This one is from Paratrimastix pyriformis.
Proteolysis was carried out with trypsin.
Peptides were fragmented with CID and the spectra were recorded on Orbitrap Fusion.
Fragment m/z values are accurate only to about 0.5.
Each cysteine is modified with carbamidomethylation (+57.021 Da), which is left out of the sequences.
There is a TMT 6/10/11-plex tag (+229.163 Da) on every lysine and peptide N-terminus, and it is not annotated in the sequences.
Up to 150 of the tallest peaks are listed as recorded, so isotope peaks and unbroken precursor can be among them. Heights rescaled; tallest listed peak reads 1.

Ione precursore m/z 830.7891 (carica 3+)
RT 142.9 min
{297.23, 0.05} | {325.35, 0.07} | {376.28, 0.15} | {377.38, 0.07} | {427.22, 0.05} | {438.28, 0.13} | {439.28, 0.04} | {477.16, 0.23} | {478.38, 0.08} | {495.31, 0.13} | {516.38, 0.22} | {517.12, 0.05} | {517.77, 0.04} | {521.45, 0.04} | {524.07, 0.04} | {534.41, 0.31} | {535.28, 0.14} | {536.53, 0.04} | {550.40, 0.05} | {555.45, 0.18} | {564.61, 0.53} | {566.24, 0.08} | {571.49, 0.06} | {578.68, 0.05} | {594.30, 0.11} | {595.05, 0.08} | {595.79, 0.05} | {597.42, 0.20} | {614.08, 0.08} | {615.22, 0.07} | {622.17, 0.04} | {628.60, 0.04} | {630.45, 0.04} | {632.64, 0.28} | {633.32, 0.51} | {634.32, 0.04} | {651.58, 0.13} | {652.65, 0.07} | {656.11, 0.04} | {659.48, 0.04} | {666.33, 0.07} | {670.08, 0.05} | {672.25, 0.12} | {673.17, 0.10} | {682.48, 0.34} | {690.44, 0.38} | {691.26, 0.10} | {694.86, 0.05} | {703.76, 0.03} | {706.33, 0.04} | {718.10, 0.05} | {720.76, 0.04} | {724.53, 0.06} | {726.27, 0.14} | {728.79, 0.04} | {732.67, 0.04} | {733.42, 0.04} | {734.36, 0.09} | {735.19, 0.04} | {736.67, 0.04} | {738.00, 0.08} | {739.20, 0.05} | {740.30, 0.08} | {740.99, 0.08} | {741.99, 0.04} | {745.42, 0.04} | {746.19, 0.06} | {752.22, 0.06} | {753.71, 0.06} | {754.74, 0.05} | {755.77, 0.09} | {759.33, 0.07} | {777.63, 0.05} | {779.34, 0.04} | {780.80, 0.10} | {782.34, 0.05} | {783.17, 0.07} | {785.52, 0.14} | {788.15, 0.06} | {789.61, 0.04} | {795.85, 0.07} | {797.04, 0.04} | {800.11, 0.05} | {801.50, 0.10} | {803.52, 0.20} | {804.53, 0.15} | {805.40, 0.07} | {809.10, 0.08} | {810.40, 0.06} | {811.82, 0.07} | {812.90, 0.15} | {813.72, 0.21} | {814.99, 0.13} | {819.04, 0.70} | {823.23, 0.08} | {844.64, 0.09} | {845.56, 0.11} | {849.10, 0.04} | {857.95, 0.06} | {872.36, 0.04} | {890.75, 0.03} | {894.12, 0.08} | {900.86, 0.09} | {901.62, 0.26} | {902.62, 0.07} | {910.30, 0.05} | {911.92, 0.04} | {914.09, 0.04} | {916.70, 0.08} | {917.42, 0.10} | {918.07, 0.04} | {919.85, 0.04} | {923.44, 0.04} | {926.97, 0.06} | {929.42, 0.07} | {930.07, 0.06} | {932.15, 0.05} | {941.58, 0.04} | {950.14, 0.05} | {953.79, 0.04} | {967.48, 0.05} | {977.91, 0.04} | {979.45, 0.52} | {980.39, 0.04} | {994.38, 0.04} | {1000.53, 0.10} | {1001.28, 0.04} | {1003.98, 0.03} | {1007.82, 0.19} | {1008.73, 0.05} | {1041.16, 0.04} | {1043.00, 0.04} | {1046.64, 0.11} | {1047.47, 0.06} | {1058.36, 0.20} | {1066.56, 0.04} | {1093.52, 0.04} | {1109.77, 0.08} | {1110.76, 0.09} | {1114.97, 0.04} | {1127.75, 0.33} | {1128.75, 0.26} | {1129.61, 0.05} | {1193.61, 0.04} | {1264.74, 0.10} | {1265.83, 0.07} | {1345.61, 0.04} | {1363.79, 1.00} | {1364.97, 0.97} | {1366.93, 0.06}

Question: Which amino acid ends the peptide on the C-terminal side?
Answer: K (lysine).

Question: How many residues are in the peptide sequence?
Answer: It has 20 residues.

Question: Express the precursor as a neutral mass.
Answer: Multiplying (m/z − 1.00728) by 3 gives a neutral mass of 2489.345 Da.

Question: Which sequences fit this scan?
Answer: TEENDLDFAVPGGLIGVGTK
Posterior probability: 0.99

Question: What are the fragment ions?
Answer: 376.28 = y1 +K, 477.16 = y2 +T, 534.41 = y3 +G, 633.32 = y4 +V, 690.44 = y5 +G, 803.52 = y6 +I, 916.70 = y7 +L, 1127.75 = y10 +PGG, 564.61 = y10²⁺, 614.08 = y11²⁺ +V, 780.80 = y14²⁺ +DFA, 1046.64 = b7, 1193.61 = b8 +F, 1264.74 = b9 +A, 1363.79 = b10 +V, 682.48 = b10²⁺, 844.64 = b14²⁺, 900.86 = b15²⁺ +I, 979.45 = b17²⁺ +GV, 1058.36 = b19²⁺ +GT, 785.52 = y6-H2O, 555.45 = y10-H2O²⁺, 535.28 = y3 13C, 634.32 = y4 13C, 691.26 = y5 13C, 1047.47 = b7 13C, 1128.75 = y10 13C, 1265.83 = b9 13C, 1364.97 = b10 13C

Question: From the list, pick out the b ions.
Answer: b7, b8, b9, b10, b14, b15, b17 and b19.

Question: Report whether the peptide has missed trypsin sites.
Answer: It has none.

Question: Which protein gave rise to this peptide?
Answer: protein-synthesizing GTPase (PAPYR_2584, A0ABQ8UPN2), residues 353 to 372.